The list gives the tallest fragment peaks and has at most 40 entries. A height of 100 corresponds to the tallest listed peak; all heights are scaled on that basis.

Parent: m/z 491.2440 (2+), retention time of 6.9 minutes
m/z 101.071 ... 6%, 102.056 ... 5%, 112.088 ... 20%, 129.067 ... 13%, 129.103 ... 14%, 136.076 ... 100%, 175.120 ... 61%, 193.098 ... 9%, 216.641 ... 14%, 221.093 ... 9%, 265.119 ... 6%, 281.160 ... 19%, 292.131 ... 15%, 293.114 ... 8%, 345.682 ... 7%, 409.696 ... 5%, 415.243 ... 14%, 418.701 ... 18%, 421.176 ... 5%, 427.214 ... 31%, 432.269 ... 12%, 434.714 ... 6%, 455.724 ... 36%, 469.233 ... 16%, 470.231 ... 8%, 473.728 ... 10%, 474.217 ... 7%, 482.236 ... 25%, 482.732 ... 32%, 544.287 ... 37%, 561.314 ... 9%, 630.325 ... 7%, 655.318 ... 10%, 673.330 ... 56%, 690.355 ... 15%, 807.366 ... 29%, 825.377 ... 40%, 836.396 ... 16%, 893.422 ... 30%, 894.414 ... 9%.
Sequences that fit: {"AGYEETRR": 0.99}
Mods: none; Molecular formula: C40H64N14O15; Intensity explained: 82%; Cleavages seen: 6 of 7; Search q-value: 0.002; Neutral mass: 980.473 Da; Order taken from the database: T6-R7
What each peak is:
m/z 101.071 ... 6% "a2", 102.056 ... 5% "imm. E", 112.088 ... 20% "imm. R-NH3", 129.067 ... 13% "b2", 129.103 ... 14% "?", 136.076 ... 100% "imm. Y", 175.120 ... 61% "y1", 193.098 ... 9% "internal GY-CO", 216.641 ... 14% "?", 221.093 ... 9% "internal GY", 265.119 ... 6% "internal YE-CO", 281.160 ... 19% "y4++", 292.131 ... 15% "b3", 293.114 ... 8% "internal YE", 345.682 ... 7% "y5++", 409.696 ... 5% "?", 415.243 ... 14% "y3-NH3", 418.701 ... 18% "y6-NH3++", 421.176 ... 5% "b4", 427.214 ... 31% "y6++", 432.269 ... 12% "y3", 434.714 ... 6% "?", 455.724 ... 36% "y7++", 469.233 ... 16% "?", 470.231 ... 8% "?", 473.728 ... 10% "?", 474.217 ... 7% "?", 482.236 ... 25% "precursor-H2O++", 482.732 ... 32% "precursor-NH3++", 544.287 ... 37% "y4-NH3", 561.314 ... 9% "y4", 630.325 ... 7% "?", 655.318 ... 10% "?", 673.330 ... 56% "y5-NH3", 690.355 ... 15% "y5", 807.366 ... 29% "b7", 825.377 ... 40% "?", 836.396 ... 16% "y6-NH3", 893.422 ... 30% "y7-NH3", 894.414 ... 9% "?".

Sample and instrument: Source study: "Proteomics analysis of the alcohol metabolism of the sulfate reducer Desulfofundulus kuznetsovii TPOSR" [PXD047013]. The sample analysed here came from Desulfofundulus sp. TPOSR. Recorded for this sample: strain: TPOSR (DSM 110707); genome: GCF_011393055.1; material: cells; treatment: methanol (20 mM) as electron donor; time: mid-exponential phase. For digestion, trypsin was used. Precursors were fragmented using HCD; instrument: Orbitrap Exploris 480.